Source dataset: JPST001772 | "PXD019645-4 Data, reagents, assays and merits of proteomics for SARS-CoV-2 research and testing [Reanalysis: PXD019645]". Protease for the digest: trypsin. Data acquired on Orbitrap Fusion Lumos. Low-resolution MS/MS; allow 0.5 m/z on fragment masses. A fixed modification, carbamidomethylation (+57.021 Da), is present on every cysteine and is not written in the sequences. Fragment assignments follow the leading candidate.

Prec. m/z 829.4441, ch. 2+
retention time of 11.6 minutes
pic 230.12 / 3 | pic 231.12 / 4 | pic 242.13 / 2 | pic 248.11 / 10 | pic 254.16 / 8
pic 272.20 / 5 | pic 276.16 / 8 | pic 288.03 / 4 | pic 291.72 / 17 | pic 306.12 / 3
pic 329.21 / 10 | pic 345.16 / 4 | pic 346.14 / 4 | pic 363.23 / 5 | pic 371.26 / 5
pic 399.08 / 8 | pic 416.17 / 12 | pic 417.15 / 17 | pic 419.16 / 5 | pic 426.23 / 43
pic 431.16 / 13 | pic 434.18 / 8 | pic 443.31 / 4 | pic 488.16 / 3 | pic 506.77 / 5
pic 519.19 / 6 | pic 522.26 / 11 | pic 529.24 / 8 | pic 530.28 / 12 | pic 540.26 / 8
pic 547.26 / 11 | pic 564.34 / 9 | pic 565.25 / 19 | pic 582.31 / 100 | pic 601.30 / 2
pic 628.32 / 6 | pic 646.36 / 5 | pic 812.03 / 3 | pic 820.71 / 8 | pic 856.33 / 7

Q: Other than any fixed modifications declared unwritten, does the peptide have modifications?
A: The answer is no.

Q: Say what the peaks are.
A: y3 +PGR = 329.21, y5 +PR = 582.31, y9 2+ = 506.77, b2 +QF = 276.16, b3 +S = 363.23, b4 +A = 434.18, b5 +L = 547.26, b6 +V = 646.36, y5-H2O = 564.34, y5-NH3 = 565.25, b3-H2O = 345.16, b4-H2O = 416.17, b4-NH3 = 417.15, b5-H2O = 529.24, b5-NH3 = 530.28, b6-H2O = 628.32, a2 = 248.11, a5 = 519.19

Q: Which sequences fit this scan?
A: QFSALVPAFDPRPGR
Match confidence: 0.99

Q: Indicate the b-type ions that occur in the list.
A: b2, b3, b4, b5 and b6.

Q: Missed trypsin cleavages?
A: No site was missed.

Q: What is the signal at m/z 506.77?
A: m/z 506.77 represents y9 2+, namely the last 9 residues (PAFDPRPGR), charge 2+.

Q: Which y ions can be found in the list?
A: y3, y5 and y9.